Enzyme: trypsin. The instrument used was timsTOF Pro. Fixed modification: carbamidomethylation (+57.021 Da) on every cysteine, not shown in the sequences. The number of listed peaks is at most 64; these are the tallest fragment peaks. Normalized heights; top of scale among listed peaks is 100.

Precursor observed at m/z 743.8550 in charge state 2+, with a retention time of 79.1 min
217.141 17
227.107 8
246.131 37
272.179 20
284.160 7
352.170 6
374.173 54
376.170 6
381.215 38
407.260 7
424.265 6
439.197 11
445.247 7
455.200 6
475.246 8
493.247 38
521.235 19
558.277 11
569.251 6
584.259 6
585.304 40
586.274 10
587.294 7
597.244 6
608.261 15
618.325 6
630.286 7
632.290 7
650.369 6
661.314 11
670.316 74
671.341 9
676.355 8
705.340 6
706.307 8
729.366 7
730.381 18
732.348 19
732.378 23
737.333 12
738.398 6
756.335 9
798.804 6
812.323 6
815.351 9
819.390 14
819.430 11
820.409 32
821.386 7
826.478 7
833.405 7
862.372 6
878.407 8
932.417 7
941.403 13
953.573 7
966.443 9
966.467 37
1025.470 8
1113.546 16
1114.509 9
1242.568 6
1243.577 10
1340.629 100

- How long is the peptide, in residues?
  Its length is 12 residues.

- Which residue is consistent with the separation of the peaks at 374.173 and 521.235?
  Peak-to-peak difference 147.062; matches phenylalanine (F), residue mass 147.068.

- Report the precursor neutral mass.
  1485.695 Da, obtained as 2 × (m/z − 1.00728).

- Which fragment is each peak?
  381.215  y3
585.304  y5
732.378  y6
819.390  y7
966.467  y8
1113.546  y9
1242.568  y10
670.316  y11++
374.173  b3
521.235  b4
661.314  y11-H2O++
737.333  b6-H2O
941.403  b8-H2O
439.197  int(FSFG)

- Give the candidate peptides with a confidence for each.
  1. FPEFFSFGFFSK, 99%

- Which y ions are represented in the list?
  y3, y5, y6, y7, y8, y9, y10 and y11.